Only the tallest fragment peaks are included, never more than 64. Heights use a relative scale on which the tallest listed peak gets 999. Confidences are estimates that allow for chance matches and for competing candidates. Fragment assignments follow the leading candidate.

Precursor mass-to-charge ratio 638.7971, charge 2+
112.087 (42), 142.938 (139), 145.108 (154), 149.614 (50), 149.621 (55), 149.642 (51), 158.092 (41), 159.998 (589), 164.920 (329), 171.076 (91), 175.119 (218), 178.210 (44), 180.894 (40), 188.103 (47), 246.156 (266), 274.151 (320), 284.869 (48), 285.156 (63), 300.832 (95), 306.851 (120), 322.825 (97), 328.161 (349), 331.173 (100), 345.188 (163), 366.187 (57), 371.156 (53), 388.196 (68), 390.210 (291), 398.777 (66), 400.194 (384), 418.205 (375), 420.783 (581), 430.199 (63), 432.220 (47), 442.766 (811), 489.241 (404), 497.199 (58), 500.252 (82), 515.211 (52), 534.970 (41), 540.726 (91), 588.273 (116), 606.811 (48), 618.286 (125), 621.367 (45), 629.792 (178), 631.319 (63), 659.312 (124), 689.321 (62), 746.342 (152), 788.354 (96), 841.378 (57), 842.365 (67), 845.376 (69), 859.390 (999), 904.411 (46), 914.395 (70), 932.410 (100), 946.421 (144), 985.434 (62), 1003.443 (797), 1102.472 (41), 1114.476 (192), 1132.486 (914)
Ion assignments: y1 175.119, y3 345.188, y4 432.220, y5 489.241, y6 618.286, y7 689.321, y8 746.342, y9 859.390, y9^2 430.199, y10 946.421, y11 1003.443, b1 274.151, b2 331.173, b3 418.205, b5 588.273, b6 659.312, b7 788.354, b8 845.376, b9 932.410, b11 1102.472, y1-NH3 158.092, y3-NH3 328.161, y9-H2O 841.378, y9-NH3 842.365, y11-H2O 985.434, b3-H2O 400.194, b9-H2O 914.395, a1 246.156, a3 390.210, a6 631.319, a9 904.411, precursor-H2O^2 629.792, P[Oxidation]G internal 171.076, P[Oxidation]GAE internal 371.156, P[Oxidation]GAEGS internal 515.211, imm R-NH3 112.087, whole tag 145.108
Suggested sequence: [iTRAQ4plex]-EGSP[Oxidation]GAEGSP[Oxidation]GR
Match confidence: 75%
Other possibilities: nothing close

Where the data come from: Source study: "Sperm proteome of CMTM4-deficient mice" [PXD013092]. The analysed material came from Mus musculus. Sample conditions: material: sperm; itraq mix: Cmtm4 knockout and wild type. Proteolysis was carried out with trypsin. For these measurements the instrument was Q Exactive.